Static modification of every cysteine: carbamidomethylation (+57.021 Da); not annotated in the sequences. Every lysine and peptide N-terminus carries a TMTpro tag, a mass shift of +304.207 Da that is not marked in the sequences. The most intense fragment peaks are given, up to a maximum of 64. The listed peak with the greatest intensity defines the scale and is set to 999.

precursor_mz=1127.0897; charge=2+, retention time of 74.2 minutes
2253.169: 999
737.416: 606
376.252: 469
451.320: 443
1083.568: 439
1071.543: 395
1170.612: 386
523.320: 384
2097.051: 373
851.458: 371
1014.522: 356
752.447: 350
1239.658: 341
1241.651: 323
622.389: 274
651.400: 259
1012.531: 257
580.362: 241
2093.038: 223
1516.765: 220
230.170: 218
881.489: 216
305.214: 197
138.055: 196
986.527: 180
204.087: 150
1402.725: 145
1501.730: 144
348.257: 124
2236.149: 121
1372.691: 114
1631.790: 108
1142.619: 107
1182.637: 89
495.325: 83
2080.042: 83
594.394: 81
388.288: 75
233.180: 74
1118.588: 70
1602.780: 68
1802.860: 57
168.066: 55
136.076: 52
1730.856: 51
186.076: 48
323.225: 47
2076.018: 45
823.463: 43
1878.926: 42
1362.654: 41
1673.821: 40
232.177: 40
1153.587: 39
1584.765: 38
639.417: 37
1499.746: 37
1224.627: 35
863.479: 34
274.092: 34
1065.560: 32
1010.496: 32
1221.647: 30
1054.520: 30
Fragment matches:
136.076 imm. Y
305.214 cleaved tag
348.257 a1
376.252 b1
451.320 y1
495.325 a2
523.320 b2
580.362 y2
594.394 a3
622.389 b3
651.400 y3
737.416 b4
752.447 y4
823.463 a5
851.458 b5
863.479 y5-H2O
881.489 y5
986.527 a6
1012.531 y6
1014.522 b6
1054.520 b7-NH3
1065.560 y7-H2O
1071.543 b7
1083.568 y7
1142.619 a8
1153.587 b8-NH3
1170.612 b8
1182.637 y8
1221.647 y9-H2O
1224.627 b9-NH3
1239.658 y9
1241.651 b9
1372.691 b10
1402.725 y10
1499.746 y11-NH3
1501.730 b11
1516.765 y11
1584.765 b12-H2O
1602.780 b12
1631.790 y12
1673.821 b13
1730.856 y13
1802.860 b14
2253.169 precursor
Shortlist:
- AFVDNYGVAMETAEK	99%
Formula: C88[13C]14H159N19[15N]4O31S
Calculated monoisotopic mass: 2252.1644 Da
Error: +0.2 ppm
Share of listed intensity explained: 82%
Backbone bonds with an ion: 14 of 14
From protein: Breakpoint cluster region protein (Bcr, F1LXF1)
Protein positions: 592-606

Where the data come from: This one is from Rattus norvegicus. Sample conditions: material: hippocampus; time: young adult (8 weeks old at start); tmt mix: ethanol gavage and water gavage rats; fraction: 23. Proteins were proteolysed with trypsin. Mass spectrometer used: Q Exactive HF.